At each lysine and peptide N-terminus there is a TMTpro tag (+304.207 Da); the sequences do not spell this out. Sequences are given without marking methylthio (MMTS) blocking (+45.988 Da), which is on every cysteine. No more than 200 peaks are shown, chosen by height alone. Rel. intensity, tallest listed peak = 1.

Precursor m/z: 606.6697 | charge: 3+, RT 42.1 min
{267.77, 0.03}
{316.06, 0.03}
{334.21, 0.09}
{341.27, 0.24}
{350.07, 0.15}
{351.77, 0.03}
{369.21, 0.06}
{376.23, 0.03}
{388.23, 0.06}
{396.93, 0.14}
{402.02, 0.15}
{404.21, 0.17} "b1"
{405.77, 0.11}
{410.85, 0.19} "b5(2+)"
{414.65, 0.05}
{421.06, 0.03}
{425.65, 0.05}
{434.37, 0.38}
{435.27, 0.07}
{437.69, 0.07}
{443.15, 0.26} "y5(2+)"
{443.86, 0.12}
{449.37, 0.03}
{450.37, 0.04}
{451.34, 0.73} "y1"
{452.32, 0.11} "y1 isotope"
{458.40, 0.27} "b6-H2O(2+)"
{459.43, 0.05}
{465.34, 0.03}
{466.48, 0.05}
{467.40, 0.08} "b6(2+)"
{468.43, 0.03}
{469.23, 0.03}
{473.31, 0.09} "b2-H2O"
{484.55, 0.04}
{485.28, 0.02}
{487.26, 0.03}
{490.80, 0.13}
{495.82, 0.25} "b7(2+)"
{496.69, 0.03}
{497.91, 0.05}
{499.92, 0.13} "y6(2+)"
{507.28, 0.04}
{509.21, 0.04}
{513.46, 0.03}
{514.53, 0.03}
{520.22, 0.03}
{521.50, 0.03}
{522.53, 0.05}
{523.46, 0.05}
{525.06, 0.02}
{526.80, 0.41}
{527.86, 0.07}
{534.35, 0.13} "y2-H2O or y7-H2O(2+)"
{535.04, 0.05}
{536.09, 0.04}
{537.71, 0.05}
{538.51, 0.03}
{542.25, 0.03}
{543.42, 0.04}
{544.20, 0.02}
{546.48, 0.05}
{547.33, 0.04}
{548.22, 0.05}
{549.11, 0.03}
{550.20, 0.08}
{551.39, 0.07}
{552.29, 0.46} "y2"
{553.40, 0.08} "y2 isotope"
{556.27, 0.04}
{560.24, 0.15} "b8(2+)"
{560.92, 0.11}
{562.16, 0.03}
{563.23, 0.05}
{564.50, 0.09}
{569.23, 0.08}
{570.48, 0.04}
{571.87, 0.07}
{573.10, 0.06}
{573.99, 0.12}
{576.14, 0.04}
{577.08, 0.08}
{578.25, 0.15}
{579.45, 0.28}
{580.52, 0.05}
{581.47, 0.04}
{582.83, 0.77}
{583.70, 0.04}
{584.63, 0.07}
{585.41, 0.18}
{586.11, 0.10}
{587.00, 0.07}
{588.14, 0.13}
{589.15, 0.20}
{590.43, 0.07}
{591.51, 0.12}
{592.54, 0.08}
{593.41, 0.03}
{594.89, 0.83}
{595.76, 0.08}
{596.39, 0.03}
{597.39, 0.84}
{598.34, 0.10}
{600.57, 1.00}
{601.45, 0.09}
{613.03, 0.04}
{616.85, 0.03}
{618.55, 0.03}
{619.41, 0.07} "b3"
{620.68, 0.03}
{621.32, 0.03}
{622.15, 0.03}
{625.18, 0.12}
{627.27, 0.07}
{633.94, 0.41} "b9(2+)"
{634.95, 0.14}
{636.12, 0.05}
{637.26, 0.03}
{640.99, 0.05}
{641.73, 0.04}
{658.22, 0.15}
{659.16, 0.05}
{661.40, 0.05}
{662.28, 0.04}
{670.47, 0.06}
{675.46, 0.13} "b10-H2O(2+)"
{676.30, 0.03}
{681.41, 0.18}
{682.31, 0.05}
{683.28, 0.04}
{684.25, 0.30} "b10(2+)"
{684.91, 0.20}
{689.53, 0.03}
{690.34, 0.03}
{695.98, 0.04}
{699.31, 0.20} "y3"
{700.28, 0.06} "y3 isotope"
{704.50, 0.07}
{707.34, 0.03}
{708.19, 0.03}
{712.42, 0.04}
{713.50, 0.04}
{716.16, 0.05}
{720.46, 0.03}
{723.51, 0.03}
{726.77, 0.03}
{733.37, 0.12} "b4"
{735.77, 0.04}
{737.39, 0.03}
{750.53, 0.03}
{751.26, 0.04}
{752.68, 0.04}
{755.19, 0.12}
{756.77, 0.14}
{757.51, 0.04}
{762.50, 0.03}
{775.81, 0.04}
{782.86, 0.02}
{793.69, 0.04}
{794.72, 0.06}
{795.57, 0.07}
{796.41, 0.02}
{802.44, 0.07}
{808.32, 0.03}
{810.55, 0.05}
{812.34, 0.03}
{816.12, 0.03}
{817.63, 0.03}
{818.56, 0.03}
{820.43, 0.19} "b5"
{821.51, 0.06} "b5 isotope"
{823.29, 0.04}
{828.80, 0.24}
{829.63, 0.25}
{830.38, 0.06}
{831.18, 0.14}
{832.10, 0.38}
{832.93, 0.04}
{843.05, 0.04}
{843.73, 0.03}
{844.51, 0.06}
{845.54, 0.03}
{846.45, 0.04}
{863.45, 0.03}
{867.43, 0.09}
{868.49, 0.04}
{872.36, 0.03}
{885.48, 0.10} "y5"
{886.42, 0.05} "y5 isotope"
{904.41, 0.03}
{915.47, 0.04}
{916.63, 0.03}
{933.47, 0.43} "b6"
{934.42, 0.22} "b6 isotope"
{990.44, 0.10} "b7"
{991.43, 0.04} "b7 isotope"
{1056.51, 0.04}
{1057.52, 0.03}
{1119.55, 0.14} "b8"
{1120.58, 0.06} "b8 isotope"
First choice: VSQNSLGEM[Oxidation]TK
Estimated confidence: secure
Formula: C64[13C]14H134N16[15N]4O26S
Theoretical neutral mass: 1816.9850 Da
Share of listed intensity explained: 28%
Bonds covered: 9 of 10
From protein: Kinase D-interacting substrate of 220 kDa (KIDINS220, Q9ULH0)
Protein positions: 881-891
Protein's organism: Homo sapiens
Residues whose order the peaks leave open: S2-Q3

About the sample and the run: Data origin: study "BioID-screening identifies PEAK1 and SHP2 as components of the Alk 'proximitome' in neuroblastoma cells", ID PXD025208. The sample originates from Homo sapiens. Recorded for this sample: strain: neuroblastoma cell line expressing inducible ALK-BirA*; material: cells; extract: streptavidin pull-down of biotinylated proteins. The peptides come from proteins digested with trypsin. The instrument was Orbitrap Fusion Lumos, and the fragmentation method was CID. Fragment masses are of low resolution, good to about 0.5 m/z.